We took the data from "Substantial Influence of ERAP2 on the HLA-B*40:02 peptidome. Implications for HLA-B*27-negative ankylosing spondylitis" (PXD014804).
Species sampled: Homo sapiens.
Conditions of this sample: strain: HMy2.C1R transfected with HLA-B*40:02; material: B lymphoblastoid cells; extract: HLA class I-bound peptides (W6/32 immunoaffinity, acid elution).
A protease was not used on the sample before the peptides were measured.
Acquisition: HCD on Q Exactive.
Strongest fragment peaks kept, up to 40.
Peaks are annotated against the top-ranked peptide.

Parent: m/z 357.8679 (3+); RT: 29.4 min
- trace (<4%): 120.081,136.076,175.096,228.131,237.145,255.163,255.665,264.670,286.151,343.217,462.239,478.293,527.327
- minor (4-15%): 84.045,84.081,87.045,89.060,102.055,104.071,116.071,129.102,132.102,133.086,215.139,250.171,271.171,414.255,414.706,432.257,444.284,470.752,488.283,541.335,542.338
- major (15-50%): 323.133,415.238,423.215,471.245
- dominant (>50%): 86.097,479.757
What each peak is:
m/z 132.102: y1 +L
m/z 488.283: y4 +AER
m/z 415.238: y7^2+ +RGQ
m/z 479.757: y8^2+ +E
m/z 470.752: b8^2+
m/z 471.245: y8-17^2+
m/z 462.239: b8-17^2+
m/z 215.139: a2
m/z 286.151: internal ER
m/z 84.045: imm. E-18
m/z 86.097: imm. L/I
m/z 102.055: imm. E
Interpretation: IERGQAERL
How sure: 98%
Next best: none
Mods: none; Calculated mass: 1070.5833 Da; Bonds covered: 4 of 8; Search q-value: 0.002; From protein: Vacuolar protein sorting-associated protein 52 homolog (VPS52, Q8N1B4); Taxon: Homo sapiens; Precursor neutral mass: 1070.582 Da; Order not fixed by the main ion series: R3-Q5, A6-R8